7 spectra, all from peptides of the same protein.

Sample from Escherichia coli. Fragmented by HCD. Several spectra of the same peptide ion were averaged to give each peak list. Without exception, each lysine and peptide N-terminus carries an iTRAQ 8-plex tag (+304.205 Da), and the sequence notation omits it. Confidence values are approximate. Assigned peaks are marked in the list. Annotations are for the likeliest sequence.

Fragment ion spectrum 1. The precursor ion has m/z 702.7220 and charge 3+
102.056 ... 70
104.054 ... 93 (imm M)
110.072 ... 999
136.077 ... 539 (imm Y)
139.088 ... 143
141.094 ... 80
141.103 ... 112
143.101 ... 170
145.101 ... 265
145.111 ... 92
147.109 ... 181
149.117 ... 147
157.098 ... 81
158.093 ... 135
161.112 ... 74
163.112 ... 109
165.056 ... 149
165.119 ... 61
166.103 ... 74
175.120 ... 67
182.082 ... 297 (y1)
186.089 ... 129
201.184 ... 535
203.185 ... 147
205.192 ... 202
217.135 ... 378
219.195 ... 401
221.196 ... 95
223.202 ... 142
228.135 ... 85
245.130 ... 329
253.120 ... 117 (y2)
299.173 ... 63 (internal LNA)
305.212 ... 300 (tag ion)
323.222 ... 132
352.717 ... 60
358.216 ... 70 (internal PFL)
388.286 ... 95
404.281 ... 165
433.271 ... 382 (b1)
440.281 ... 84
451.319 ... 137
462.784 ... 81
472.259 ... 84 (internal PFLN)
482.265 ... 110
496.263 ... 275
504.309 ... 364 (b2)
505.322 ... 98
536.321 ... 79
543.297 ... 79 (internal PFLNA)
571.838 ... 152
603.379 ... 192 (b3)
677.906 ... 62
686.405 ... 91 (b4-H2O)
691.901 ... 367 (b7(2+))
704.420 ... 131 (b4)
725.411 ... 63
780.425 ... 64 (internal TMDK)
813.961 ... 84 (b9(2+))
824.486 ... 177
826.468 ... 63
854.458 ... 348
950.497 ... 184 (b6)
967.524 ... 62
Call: QAVTMDKPFLNAY - 99%

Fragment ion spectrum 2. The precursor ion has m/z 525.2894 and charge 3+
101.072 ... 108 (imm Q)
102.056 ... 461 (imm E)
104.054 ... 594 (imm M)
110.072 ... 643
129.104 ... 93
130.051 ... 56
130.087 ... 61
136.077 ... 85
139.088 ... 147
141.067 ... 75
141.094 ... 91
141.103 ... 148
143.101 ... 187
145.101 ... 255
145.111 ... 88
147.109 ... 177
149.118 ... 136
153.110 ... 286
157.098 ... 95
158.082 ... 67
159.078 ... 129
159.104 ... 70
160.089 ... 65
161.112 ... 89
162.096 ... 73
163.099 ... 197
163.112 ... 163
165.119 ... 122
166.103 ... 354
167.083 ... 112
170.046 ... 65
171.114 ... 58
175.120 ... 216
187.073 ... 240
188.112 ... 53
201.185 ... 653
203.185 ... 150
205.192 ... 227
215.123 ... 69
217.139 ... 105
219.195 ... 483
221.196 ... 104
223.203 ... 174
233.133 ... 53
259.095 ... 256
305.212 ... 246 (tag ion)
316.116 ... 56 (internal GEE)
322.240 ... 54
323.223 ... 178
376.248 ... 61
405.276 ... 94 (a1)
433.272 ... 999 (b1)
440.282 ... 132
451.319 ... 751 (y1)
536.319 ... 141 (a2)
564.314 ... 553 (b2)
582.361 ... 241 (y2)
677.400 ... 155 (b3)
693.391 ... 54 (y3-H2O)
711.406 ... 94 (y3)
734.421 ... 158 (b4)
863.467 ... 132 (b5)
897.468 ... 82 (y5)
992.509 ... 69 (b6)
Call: QMLGEEMK - 99%

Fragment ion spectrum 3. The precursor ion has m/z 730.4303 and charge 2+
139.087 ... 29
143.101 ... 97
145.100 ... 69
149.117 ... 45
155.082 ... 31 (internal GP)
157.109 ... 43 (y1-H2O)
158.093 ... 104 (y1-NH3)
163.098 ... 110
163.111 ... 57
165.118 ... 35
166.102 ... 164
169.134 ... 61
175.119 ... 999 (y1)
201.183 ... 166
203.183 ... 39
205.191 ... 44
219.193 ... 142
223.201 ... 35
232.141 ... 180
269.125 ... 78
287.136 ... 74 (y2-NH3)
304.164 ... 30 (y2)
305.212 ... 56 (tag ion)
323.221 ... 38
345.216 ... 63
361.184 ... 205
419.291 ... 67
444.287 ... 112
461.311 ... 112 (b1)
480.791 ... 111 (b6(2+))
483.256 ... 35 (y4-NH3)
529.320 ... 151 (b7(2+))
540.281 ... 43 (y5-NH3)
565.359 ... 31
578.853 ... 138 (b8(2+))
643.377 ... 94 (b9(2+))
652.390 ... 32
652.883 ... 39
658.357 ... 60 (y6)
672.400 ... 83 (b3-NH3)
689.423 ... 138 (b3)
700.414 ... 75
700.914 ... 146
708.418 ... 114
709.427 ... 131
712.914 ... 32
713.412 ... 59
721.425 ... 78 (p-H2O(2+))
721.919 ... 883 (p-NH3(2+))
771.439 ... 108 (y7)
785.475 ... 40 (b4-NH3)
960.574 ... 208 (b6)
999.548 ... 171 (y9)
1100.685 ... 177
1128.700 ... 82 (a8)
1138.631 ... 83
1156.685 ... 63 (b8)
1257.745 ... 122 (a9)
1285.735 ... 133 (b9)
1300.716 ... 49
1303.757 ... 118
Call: RVEITGPVER - 99%

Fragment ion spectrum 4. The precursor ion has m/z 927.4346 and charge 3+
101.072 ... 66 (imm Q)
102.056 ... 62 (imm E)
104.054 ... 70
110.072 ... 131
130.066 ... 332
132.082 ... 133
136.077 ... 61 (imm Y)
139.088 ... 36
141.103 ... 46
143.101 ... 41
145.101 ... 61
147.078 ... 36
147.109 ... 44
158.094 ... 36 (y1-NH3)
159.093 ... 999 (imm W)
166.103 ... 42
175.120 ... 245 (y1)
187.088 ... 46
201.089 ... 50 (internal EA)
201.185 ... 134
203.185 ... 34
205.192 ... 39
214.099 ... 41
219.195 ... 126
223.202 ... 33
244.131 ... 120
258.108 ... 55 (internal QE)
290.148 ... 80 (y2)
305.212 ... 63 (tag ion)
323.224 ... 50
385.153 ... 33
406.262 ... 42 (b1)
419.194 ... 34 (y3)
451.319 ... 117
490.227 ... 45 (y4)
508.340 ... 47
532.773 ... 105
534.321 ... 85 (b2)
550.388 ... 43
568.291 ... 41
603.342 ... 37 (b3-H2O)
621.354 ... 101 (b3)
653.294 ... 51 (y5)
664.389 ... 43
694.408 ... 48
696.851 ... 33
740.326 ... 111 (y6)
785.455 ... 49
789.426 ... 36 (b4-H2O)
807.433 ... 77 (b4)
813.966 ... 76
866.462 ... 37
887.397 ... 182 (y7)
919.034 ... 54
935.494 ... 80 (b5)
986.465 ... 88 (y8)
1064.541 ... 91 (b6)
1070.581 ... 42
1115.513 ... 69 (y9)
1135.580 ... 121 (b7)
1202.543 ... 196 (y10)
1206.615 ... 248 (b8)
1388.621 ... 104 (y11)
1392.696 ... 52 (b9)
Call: TQSWQEAAWWSEVFSYAEDR - 99%

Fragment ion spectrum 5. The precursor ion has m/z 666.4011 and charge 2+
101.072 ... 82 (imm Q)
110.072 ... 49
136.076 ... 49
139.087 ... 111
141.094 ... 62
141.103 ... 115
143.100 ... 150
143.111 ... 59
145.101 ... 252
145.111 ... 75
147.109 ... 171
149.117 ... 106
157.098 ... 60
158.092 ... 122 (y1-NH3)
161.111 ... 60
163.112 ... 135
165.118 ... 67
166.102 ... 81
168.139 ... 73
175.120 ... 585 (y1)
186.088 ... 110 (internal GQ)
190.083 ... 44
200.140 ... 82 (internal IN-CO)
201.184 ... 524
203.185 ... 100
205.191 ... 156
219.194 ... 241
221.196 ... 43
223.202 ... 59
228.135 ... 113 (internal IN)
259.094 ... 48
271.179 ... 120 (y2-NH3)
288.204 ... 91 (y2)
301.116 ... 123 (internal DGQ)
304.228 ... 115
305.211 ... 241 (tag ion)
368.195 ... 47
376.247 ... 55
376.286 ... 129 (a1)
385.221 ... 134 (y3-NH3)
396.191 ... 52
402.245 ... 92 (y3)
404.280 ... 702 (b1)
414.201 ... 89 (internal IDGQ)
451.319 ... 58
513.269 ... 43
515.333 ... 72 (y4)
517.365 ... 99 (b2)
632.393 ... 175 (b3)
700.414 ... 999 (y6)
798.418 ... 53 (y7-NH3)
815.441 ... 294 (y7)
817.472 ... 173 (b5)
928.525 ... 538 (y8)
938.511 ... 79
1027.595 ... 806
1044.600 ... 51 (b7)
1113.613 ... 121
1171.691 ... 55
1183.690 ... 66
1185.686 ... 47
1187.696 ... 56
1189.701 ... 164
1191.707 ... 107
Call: VIDGQINLR - 99%

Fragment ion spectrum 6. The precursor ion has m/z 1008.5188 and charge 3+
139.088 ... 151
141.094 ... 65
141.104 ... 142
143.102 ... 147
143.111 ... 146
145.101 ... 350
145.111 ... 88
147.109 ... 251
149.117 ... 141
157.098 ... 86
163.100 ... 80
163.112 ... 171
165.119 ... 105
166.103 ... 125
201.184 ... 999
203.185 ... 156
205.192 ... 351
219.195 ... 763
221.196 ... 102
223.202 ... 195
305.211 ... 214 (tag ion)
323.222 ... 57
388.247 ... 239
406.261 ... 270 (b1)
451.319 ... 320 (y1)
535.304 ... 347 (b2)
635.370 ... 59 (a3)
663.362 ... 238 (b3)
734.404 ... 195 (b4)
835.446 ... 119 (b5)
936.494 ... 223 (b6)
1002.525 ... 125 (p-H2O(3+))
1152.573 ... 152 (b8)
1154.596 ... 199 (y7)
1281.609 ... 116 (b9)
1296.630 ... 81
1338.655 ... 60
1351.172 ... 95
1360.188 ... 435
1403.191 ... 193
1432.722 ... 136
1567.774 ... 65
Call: TEQATTTDELAFTRPYGEQEK - 99%

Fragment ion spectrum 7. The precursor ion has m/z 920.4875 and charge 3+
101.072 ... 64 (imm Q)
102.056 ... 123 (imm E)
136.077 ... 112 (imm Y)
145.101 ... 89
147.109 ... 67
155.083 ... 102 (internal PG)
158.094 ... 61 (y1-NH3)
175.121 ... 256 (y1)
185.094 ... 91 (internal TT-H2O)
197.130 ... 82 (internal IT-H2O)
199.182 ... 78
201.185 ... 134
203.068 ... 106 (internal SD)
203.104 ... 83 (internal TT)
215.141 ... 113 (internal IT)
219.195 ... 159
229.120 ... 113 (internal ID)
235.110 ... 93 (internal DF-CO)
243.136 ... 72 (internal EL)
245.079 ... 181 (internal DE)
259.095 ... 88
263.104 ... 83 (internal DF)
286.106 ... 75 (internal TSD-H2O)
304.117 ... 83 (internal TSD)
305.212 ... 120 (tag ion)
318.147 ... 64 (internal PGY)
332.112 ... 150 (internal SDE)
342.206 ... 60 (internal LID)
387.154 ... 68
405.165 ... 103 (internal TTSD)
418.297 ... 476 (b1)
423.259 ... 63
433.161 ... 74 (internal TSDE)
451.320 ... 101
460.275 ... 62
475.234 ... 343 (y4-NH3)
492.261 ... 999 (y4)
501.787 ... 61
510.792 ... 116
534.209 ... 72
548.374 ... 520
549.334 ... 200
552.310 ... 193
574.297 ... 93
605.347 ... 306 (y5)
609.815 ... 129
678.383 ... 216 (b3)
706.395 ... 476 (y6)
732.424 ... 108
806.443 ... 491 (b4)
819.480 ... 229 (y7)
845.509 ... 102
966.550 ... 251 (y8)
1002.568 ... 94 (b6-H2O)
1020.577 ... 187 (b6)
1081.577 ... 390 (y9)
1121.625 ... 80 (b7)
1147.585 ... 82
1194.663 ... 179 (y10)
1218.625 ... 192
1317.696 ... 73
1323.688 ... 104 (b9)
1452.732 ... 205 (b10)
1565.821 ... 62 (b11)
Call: LMEQITTSDELIDFLTLPGYR - 99%

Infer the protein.
Malate synthase A (aceB, P08997).

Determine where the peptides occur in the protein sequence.
TEQATTTDELAFTRPYGEQEK (2-22), RVEITGPVER (91-100), VIDGQINLR (129-137), TQSWQEAAWWSEVFSYAEDR (216-235), QAVTMDKPFLNAY (299-311), QMLGEEMK (481-488), LMEQITTSDELIDFLTLPGYR (510-530).

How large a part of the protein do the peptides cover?
They cover 102 of 533 residues (19%).